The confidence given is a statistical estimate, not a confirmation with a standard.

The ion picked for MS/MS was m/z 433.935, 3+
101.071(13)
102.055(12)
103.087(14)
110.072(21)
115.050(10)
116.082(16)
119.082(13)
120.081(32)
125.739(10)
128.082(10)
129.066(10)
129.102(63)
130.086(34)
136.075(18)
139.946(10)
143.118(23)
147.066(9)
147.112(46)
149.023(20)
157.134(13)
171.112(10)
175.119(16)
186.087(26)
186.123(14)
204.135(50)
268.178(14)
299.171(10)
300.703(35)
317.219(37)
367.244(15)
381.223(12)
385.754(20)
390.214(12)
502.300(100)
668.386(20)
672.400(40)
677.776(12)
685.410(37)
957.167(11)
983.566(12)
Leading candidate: KRVPFGIGQIGK
Certainty: 0.99
Chemical formula: C60H102N18O14; Calculated monoisotopic mass: 1298.7823 Da; Explained intensity: 66%; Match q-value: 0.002; Taxon: Pseudoramibacter alactolyticus; Neutral mass: 1298.783 Da; Stretches of unproven order: K1-F5, G8-Q9
Peaks accounted for: 101.071 -> Q immonium; 120.081 -> F immonium; 129.102 -> y_1-H2O; 130.086 -> y_1-NH3; 143.118 -> GI-CO internal; 147.112 -> y_1; 171.112 -> GI internal; 186.087 -> GQ internal; 186.123 -> y_2-H2O; 204.135 -> y_2; 268.178 -> b_2-NH3; 299.171 -> IGQ internal; 317.219 -> y_3; 367.244 -> b_3-NH3; 502.300 -> y_5; 668.386 -> b_6-NH3; 672.400 -> y_7; 685.410 -> b_6; 983.566 -> b_9

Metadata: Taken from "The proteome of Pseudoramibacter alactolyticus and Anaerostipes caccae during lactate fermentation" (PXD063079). Species in the dataset: Anaerostipes caccae and Pseudoramibacter alactolyticus. Recorded for this sample: material: cells; time: mid-exponential phase. The proteins had been digested by trypsin. These are HCD spectra acquired on Q Exactive.